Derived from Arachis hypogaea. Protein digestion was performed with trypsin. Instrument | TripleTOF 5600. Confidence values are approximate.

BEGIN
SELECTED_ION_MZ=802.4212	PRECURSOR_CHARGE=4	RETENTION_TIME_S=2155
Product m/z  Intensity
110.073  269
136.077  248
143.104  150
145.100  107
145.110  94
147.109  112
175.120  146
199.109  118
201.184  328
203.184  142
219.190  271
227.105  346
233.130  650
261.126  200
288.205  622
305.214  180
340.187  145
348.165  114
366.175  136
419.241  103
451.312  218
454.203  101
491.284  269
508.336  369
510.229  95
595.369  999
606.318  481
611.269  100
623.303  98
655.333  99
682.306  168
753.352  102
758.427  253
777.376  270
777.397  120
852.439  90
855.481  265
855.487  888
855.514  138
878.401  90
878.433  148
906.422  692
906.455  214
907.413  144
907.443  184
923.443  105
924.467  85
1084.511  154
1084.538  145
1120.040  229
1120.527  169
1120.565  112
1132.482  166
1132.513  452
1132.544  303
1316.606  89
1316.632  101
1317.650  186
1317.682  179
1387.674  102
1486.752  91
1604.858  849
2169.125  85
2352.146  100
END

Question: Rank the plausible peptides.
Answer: {"(itraq8)-WDGNEPELAAVATGSHIDAIPYSGK(itraq8)": "firm, 99%"}

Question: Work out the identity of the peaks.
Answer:
y1: 451.312
y2: 508.336
y3: 595.369
y4: 758.427
y5: 855.487
b1: 491.284
b2: 606.318
b4: 777.376
b5: 906.422
b7: 1132.513
b9: 1316.632
b10: 1387.674
b11: 1486.752
b18++: 1084.538
b19++: 1120.040
b20: 2352.146
y5-H2O++: 419.241
y14-NH3++: 852.439
HID internal: 366.175
Imm-H: 110.073
Imm-Y: 136.077

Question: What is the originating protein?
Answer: Ureidoglycolate hydrolase (Ahy_B09g097930, A0A444XQR9), residues 151 to 175 (shared; other genes: 2).

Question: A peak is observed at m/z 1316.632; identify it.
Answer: The m/z 1316.632 peak is b9, meaning the first 9 residues (WDGNEPELA), charge 1+.